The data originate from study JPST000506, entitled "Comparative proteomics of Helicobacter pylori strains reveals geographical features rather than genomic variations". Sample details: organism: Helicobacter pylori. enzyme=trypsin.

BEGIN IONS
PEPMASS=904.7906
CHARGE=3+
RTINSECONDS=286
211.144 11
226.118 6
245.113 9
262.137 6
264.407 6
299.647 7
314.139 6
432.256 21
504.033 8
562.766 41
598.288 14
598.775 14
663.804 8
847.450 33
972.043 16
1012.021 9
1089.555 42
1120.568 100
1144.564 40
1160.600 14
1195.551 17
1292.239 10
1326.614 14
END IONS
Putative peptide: ESNAHTLIEEAMLLANQSSANLLDK
P(correct): 90%
Modifications: none
Molecular formula: C114H190N32O42S
Calculated mass: 2711.3436 Da
Error: +2.3 ppm
Explained intensity: 44%
Backbone bonds with an ion: 7 of 24
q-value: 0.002
Stretches of unproven order: E1-E10, N16-Q17, S18-L23, D24-K25
Labelled peaks: 262.137 y2, 847.450 y8, 1089.555 y10, 1160.600 y11, 562.766 b10 2+, 1195.551 b11, 598.288 b11 2+, 1326.614 b12, 663.804 b12 2+, 245.113 y2-NH3